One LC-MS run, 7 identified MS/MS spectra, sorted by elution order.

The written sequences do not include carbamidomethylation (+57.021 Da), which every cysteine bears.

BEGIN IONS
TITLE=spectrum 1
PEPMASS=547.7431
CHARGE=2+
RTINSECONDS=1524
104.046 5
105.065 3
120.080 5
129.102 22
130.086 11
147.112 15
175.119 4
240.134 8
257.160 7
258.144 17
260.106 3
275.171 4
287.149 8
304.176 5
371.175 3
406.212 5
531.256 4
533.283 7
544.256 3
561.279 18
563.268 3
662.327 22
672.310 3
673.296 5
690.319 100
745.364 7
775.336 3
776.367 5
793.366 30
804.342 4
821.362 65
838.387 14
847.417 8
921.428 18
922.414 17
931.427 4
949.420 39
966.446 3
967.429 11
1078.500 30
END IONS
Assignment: SCANVDEATK
ID confidence: probable
Mass error: +0.6 ppm | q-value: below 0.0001
Peak identities: 129.102 = y(1)-H2O, 662.327 = y(6), 147.112 = y(1), 130.086 = y(1)-NH3, 847.417 = y(8), 776.367 = y(7), 563.268 = y(5)
Probably co-isolated: FRQEEMQK, charge 2, m/z 548.27; its peaks: 275.171 = y(2), 304.176 = b(2), 406.212 = y(3), 561.279 = b(4), 690.319 = b(5), 821.362 = b(6), 949.420 = b(7)

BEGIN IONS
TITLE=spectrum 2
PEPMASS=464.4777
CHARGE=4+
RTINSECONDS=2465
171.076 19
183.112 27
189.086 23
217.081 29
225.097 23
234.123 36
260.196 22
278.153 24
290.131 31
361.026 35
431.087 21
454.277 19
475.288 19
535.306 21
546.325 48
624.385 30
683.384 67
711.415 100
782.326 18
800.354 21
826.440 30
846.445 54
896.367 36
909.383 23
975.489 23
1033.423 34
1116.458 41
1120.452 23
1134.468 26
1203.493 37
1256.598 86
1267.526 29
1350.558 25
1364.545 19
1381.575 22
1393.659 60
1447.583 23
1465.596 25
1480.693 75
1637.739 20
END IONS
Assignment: LNFSHGSHEYHANTIK
ID confidence: secure
Mass error: +0.4 ppm | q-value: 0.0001 | Protein: Pyruvate kinase (g.25095, A0A1B6G1K6)
Peak identities: 1256.598 = y(11), 1480.693 = y(13), 683.384 = y(6), 1393.659 = y(12), 846.445 = y(7), 546.325 = y(5), 975.489 = y(8), 260.196 = y(2), 475.288 = y(4)

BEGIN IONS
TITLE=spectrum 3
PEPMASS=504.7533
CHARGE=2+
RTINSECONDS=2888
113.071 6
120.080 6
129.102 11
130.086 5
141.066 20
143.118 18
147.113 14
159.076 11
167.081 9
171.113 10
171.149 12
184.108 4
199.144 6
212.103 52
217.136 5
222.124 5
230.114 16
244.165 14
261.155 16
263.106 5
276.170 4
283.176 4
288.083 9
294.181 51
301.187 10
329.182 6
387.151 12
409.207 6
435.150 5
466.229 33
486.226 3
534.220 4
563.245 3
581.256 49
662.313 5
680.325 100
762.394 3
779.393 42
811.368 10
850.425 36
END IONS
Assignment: GTAVVDGDFK
ID confidence: secure
Mass error: -0.3 ppm | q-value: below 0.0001 | Protein: thioredoxin-dependent peroxiredoxin (g.38126, A0A1B6FW33)
Peak identities: 680.325 = y(6), 212.103 = b(3)-H2O, 294.181 = y(2), 581.256 = y(5), 779.393 = y(7), 850.425 = y(8), 466.229 = y(4), 141.066 = b(2)-H2O, 143.118 = internal AV-CO, 230.114 = b(3), 147.113 = y(1), 387.151 = internal VDGD, 171.149 = internal VV-CO, 159.076 = b(2), 129.102 = y(1)-H2O, 171.113 = internal AV, 301.187 = a(4), 288.083 = internal DGD, 120.080 = imm(F), 409.207 = y(3), 329.182 = b(4), 199.144 = internal VV, 662.313 = y(6)-H2O, 435.150 = internal DGDF, 130.086 = y(1)-NH3, 276.170 = y(2)-H2O, 563.245 = y(5)-H2O

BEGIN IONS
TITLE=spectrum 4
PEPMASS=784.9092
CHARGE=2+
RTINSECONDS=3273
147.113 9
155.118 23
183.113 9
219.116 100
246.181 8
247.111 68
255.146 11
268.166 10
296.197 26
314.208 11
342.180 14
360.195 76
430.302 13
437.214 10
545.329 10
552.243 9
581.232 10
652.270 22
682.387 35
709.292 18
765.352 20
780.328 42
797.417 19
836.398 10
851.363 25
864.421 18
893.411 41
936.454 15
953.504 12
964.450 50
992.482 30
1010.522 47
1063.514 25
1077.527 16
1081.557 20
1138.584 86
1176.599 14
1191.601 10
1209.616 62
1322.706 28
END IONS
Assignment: M[+15.9949]VLAGAGGVDHDALVK
ID confidence: secure
Mass error: +0.6 ppm | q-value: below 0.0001 | Protein: Mitochondrial-processing peptidase subunit beta (g.26414, A0A1B6GLP2)
Peak identities: 219.116 = a(2), 1138.584 = y(12), 360.195 = b(3), 247.111 = b(2), 1209.616 = y(13), 1010.522 = y(10), 682.387 = y(6), 1322.706 = y(14), 296.197 = b(3)-CH4SO, 1081.557 = y(11), 797.417 = y(7), 430.302 = y(4), 953.504 = y(9), 1191.601 = y(13)-H2O, 545.329 = y(5), 437.214 = internal HDAL, 147.113 = y(1), 183.113 = b(2)-CH4SO, 246.181 = y(2)

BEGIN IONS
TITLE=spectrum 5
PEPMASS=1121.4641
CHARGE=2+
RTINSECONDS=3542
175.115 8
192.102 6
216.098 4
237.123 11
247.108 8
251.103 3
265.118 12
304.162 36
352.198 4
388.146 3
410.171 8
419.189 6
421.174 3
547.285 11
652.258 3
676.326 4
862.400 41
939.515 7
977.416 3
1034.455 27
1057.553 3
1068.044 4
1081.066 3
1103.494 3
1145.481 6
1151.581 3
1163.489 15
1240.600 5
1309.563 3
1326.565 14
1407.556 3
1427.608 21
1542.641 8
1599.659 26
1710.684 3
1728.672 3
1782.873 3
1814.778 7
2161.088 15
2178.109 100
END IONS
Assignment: YTYSQGDTYEGDWEKDER
ID confidence: secure
Mass error: +0.1 ppm | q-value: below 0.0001 | Protein: Radial spoke head 1 homolog (g.18196, A0A1B6FDP7)
Peak identities: 862.400 = y(6), 304.162 = y(2), 1034.455 = y(8), 1599.659 = y(13), 1427.608 = y(11), 1163.489 = y(9), 1326.565 = y(10), 265.118 = b(2), 237.123 = a(2), 547.285 = y(4), 410.171 = b(3)-H2O, 1542.641 = y(12), 247.108 = b(2)-H2O, 419.189 = y(3), 1145.481 = y(9)-H2O, 676.326 = y(5), 216.098 = internal SQ, 251.103 = internal YS, 388.146 = internal SQGD, 1710.684 = y(14)-NH3

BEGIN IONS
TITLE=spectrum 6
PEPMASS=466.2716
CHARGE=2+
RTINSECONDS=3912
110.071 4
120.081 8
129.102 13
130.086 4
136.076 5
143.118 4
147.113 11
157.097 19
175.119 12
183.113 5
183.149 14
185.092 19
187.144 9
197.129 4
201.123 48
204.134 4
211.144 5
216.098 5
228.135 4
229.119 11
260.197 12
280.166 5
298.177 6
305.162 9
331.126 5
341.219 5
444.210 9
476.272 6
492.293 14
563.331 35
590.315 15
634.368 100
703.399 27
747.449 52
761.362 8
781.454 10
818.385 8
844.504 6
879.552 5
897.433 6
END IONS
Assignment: SPIAAAVFR
ID confidence: secure
Mass error: -0.1 ppm | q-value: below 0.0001 | Protein: Low molecular weight phosphotyrosine protein phosphatase (g.34424, A0A1B6FZE5)
Peak identities: 634.368 = y(6), 747.449 = y(7), 563.331 = y(5), 157.097 = a(2), 185.092 = b(2), 492.293 = y(4), 183.149 = internal PI-CO, 175.119 = y(1), 305.162 = y(2)-NH3, 120.081 = imm(F), 844.504 = y(8), 298.177 = b(3), 280.166 = b(3)-H2O, 211.144 = internal PI

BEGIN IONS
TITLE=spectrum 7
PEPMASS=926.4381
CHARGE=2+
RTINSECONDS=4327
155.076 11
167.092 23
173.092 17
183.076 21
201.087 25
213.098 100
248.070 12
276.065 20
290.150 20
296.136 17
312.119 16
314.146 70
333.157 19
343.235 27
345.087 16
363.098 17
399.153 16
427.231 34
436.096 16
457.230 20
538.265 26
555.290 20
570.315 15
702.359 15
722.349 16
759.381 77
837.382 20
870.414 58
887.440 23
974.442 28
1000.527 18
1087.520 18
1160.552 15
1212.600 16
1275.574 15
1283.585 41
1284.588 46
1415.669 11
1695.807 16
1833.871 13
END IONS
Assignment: AAFFAEQLHDSMAGAGTK
ID confidence: probable
Mass error: -0.3 ppm | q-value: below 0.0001
Peak identities: 974.442 = y(10), 290.150 = b(3), 837.382 = y(9), 1087.520 = y(11), 722.349 = y(8), 1415.669 = y(14)

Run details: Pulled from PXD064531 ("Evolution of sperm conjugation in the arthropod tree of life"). Protease used: trypsin. Spectrometer: Orbitrap Fusion Lumos.